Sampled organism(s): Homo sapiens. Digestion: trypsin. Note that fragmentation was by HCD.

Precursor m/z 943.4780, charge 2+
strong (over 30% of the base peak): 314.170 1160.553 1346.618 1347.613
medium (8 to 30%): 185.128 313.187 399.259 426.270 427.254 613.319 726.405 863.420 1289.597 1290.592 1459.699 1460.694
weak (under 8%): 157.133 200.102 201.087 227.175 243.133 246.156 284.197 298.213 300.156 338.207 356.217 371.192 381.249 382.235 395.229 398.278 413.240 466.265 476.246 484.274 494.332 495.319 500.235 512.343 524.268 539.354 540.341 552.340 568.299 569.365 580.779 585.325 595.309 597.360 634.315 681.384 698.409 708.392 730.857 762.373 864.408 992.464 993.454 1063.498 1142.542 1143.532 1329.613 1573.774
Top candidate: LAQ(deam)LLGEPAETQGTTEAR
ID confidence: very strong, 99%
Modified residues: deamidation on Q3
Molecular formula: C79H132N22O31
Calculated mass: 1884.9429 Da
Share of listed intensity explained: 80%
Backbone bonds with an ion: 13 of 17
Residues whose order the peaks leave open: L1-A2, G13-T14, T15-E16, A17-R18
Fragment annotation: 246.156: y2; 476.246: y4; 634.315: y6; 762.373: y7; 863.420: y8; 992.464: y9; 1063.498: y10; 1160.553: y11; 580.779: y11++; 1289.597: y12; 1346.618: y13; 1459.699: y14; 185.128: b2; 314.170: b3; 427.254: b4; 540.341: b5; 597.360: b6; 726.405: b7; 1142.542: y11-H2O; 1143.532: y11-NH3; 708.392: b7-H2O; 157.133: a2; 399.259: a4; 512.343: a5; 569.365: a6; 698.409: a7; 201.087: AQ(deam) internal; 227.175: LL internal; 243.133: Q(deam)L internal; 284.197: LLG internal; 300.156: LGE internal; 356.217: Q(deam)LL internal; 413.240: Q(deam)LLG internal; 1290.592: y12 iso1; 1347.613: y13 iso1; 1460.694: y14 iso1